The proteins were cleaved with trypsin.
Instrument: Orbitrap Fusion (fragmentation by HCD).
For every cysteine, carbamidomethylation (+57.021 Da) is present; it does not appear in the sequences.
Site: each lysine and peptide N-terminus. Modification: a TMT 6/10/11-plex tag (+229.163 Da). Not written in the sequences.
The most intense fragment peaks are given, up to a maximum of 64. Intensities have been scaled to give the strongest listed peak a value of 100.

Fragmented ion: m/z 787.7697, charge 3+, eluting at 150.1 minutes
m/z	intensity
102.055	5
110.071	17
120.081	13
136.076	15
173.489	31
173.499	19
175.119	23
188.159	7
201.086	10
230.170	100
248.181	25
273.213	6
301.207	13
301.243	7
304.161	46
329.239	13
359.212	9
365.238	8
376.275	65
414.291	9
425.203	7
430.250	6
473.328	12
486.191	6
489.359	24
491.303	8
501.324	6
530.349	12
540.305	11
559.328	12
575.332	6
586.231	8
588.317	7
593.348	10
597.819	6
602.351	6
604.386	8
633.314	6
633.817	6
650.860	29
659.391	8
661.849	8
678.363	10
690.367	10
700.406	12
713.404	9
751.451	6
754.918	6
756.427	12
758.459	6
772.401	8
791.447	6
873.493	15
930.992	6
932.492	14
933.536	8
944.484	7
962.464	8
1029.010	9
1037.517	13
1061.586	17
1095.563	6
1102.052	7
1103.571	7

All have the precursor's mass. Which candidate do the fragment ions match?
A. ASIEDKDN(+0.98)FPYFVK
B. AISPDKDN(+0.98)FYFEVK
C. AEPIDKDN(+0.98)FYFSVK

Pick B, AISPDKDN(+0.98)FYFEVK. Count of matched b and y ions: 4 for A, 11 for B and 3 for C.

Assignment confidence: 0.99
Peaks accounted for:
y1 +K 376.275
y3 +EV 604.386
y4 +F 751.451
y6 +FY 1061.586
y11^2 930.992
b1 +A 301.207
b2 +I 414.291
b3 +S 501.324
b5 +PD 713.404
b7^2 +KD 593.348
b8^2 +N(+0.98) 650.860
a1 273.213
a3 473.328
internal DKD 588.317
imm E 102.055
imm F 120.081
imm Y 136.076
intact tag 230.170